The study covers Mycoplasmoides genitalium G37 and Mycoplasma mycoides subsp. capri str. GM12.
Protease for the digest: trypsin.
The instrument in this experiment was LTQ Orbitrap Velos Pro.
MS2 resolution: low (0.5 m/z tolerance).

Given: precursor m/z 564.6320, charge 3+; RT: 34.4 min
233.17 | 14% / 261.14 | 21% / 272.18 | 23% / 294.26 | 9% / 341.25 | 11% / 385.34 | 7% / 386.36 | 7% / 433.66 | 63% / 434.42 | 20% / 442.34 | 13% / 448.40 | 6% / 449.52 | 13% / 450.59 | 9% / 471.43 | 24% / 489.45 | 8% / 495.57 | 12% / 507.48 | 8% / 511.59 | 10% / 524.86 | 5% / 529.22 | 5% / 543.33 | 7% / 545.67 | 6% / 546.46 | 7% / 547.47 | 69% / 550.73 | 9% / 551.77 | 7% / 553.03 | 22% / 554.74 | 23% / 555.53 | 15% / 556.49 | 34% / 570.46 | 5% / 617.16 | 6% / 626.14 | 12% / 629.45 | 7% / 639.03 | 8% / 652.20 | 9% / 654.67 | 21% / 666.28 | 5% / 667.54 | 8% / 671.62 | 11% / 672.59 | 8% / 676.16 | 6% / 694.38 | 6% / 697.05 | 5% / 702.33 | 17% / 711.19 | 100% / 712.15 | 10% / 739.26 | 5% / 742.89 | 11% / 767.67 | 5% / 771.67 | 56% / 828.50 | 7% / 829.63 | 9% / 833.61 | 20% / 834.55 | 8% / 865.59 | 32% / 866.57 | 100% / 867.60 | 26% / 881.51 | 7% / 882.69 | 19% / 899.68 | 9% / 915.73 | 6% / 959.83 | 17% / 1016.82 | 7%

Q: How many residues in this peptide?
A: 17 residues.

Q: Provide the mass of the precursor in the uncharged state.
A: A neutral mass of 1690.874 Da follows from (m/z − 1.00728) × 3.

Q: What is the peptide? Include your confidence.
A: HTGGVAGNVDITQGLPR - 0.99

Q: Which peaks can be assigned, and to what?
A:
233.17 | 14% unknown / 261.14 | 21% unknown / 272.18 | 23% y2 / 294.26 | 9% unknown / 341.25 | 11% unknown / 385.34 | 7% y3 / 386.36 | 7% unknown / 433.66 | 63% unknown / 434.42 | 20% unknown / 442.34 | 13% y4 / 448.40 | 6% unknown / 449.52 | 13% unknown / 450.59 | 9% unknown / 471.43 | 24% unknown / 489.45 | 8% unknown / 495.57 | 12% unknown / 507.48 | 8% unknown / 511.59 | 10% b11^2 / 524.86 | 5% unknown / 529.22 | 5% unknown / 543.33 | 7% unknown / 545.67 | 6% unknown / 546.46 | 7% unknown / 547.47 | 69% unknown / 550.73 | 9% unknown / 551.77 | 7% unknown / 553.03 | 22% unknown / 554.74 | 23% unknown / 555.53 | 15% unknown / 556.49 | 34% y10^2 / 570.46 | 5% y5 / 617.16 | 6% unknown / 626.14 | 12% b13^2 / 629.45 | 7% unknown / 639.03 | 8% unknown / 652.20 | 9% unknown / 654.67 | 21% b14^2 / 666.28 | 5% unknown / 667.54 | 8% unknown / 671.62 | 11% y6 / 672.59 | 8% unknown / 676.16 | 6% unknown / 694.38 | 6% b8 / 697.05 | 5% unknown / 702.33 | 17% unknown / 711.19 | 100% b15^2 / 712.15 | 10% unknown / 739.26 | 5% unknown / 742.89 | 11% unknown / 767.67 | 5% unknown / 771.67 | 56% unknown / 828.50 | 7% unknown / 829.63 | 9% unknown / 833.61 | 20% unknown / 834.55 | 8% unknown / 865.59 | 32% unknown / 866.57 | 100% unknown / 867.60 | 26% unknown / 881.51 | 7% y8-H2O / 882.69 | 19% unknown / 899.68 | 9% y8 / 915.73 | 6% unknown / 959.83 | 17% unknown / 1016.82 | 7% unknown

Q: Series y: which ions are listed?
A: y2, y3, y4, y5, y6, y8 and y10.

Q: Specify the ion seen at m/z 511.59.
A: The ion at m/z 511.59 is b11^2, corresponding to the first 11 residues (HTGGVAGNVDI), charge 2+.

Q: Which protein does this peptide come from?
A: DNA-directed RNA polymerase subunit beta' (rpoC, Q6MRX5, Mycoplasma mycoides), residues 998 to 1014.